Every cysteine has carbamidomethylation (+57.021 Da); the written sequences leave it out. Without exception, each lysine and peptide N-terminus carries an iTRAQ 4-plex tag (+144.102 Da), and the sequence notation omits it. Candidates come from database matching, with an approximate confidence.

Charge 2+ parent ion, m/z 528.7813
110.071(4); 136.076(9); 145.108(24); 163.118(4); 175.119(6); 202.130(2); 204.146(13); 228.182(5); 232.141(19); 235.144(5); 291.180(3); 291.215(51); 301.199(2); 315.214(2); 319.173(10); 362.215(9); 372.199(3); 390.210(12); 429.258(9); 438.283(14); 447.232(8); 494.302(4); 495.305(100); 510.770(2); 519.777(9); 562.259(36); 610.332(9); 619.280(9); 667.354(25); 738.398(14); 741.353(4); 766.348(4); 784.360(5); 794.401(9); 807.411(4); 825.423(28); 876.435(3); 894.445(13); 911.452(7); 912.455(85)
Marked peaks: 291.215 -> y1 | 438.283 -> y2 | 495.305 -> y3 | 610.332 -> y4 | 667.354 -> y5 | 825.423 -> y7 | 232.141 -> b1 | 319.173 -> b2 | 390.210 -> b3 | 447.232 -> b4 | 562.259 -> b5 | 619.280 -> b6 | 766.348 -> b7 | 807.411 -> y7-H2O | 372.199 -> b3-H2O | 204.146 -> a1 | 291.180 -> a2 | 362.215 -> a3 | 519.777 -> prec-H2O++ | 145.108 -> intact tag
Best candidate: SSAGDGFK
Confidence: high, 99%
Modified residues: only the fixed ones
Theoretical neutral mass: 1055.5491 Da
Explained intensity: 67%
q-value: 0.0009
Protein: Sterol carrier protein 2 (Scp2, P32020)
Protein positions: 425-432
Observed mass: 1055.548 Da
Cleavage: one end was not made by the enzyme
Order taken from the database: none

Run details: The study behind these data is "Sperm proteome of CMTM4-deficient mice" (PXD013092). Organism: Mus musculus. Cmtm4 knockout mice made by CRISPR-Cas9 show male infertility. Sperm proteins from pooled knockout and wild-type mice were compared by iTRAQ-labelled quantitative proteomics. Conditions of this sample: material: sperm; itraq mix: Cmtm4 knockout and wild type. The peptides result from digestion with trypsin. Measurements were performed with Q Exactive as the instrument.